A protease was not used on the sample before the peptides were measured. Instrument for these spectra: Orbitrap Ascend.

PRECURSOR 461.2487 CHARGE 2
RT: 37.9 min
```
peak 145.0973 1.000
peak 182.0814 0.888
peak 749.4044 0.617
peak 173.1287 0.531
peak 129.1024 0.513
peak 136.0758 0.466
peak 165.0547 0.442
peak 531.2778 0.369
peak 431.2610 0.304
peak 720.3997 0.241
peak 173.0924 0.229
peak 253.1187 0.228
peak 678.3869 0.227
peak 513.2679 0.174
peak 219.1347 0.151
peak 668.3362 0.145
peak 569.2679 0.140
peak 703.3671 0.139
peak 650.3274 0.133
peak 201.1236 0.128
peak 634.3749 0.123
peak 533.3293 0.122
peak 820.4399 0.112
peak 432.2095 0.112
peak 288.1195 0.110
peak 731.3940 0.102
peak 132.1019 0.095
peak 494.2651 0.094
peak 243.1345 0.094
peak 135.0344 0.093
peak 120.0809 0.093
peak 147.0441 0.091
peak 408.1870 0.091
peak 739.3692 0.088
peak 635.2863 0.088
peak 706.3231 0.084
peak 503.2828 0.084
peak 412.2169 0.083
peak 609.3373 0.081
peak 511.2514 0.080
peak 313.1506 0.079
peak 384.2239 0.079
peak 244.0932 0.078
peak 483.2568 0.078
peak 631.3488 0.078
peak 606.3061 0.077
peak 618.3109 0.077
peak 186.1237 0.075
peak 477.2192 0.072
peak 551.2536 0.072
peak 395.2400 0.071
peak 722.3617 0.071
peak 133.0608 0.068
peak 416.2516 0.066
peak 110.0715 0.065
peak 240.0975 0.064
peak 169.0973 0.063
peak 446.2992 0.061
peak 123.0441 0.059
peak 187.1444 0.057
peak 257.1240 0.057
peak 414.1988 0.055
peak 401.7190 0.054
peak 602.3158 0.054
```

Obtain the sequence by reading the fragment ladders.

Precursor (2+) at m/z 461.2487: neutral mass 920.483 Da.

y series | from C-terminus | start H2O + H+ (19.018):
y1 132.1019: +113.0841 = L/I
y2 219.1347: +87.0328 = S
y4 446.2992: +227.1645 = a gap consistent with K + V
y5 533.3293: +87.0301 = S
y6 634.3749: +101.0456 = T
y7 749.4044: +115.0295 = D
y8 820.4399: +71.0355 = A
MH+ minus the last y ion: 101.05 = T

The b ladder begins at 1.007 (a proton) and is read from the N-terminus:
b2 173.0924: +172.0851 = a gap consistent with A + T
b3 288.1195: +115.0271 = D
b? 703.3671: +415.2476 = an unassigned stretch
Subtracting water and the last b ion from MH+: 200.11 = a gap consistent with L/I + S, or T + V

Putting the steps together: TADTS(227.1645 Da)SL. This is not a full sequence. I and L are not distinguished.

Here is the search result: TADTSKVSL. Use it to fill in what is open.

227.1645 = KV (calculated 227.163)
Total: 920.481 Da calculated, 920.483 Da from the precursor.

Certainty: very strong
Identified fragments: 132.1019: y1 | 219.1347: y2 | 446.2992: y4 | 533.3293: y5 | 634.3749: y6 | 749.4044: y7 | 820.4399: y8 | 173.0924: b2 | 288.1195: b3 | 703.3671: b7 | 201.1236: y2-H2O | 731.3940: y7-H2O | 401.7190: y8-H2O++ | 145.0973: a2 | 416.2516: int TSKV | 432.2095: int DTSK